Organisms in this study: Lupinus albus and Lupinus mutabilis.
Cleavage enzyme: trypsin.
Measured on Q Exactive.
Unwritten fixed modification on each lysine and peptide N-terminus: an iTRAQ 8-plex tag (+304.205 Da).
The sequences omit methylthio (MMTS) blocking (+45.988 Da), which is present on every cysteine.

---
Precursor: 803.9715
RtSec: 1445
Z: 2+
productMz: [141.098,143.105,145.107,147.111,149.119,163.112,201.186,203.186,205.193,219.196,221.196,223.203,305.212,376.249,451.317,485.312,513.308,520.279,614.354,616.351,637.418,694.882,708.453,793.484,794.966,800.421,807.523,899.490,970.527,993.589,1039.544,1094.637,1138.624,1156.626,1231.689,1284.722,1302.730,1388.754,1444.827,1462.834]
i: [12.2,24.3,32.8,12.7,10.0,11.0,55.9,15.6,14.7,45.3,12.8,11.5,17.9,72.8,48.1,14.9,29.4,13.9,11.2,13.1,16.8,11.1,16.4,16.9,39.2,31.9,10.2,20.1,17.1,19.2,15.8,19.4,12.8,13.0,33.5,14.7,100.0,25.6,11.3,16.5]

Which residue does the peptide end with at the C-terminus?
Lysine, symbol K.

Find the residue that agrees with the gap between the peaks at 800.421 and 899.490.
Difference 99.069, in line with valine (V) (residue mass 99.068).

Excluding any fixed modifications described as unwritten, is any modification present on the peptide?
No reportable modification.

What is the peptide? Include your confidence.
AHTGEVASVK, probability 99%

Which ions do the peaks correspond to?
305.212 = whole tag; 376.249 = b1; 451.317 = y1; 485.312 = a2; 513.308 = b2; 520.279 = b8-18^2+; 614.354 = b3; 616.351 = y9^2+; 637.418 = y3; 708.453 = y4; 794.966 = precursor-18^2+; 800.421 = b5; 807.523 = y5; 899.490 = b6; 970.527 = b7; 993.589 = y7; 1039.544 = b8-18; 1094.637 = y8; 1138.624 = b9-18; 1156.626 = b9; 1231.689 = y9

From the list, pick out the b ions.
b1, b2, b3, b5, b6, b7 and b9.

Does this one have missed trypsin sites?
Zero missed sites.

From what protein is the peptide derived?
Putative RNA recognition motif domain-containing protein (Lalb_Chr15g0087531, A0A6A4PE21, Lupinus albus), residues 78 to 87 (shared; other genes: 6).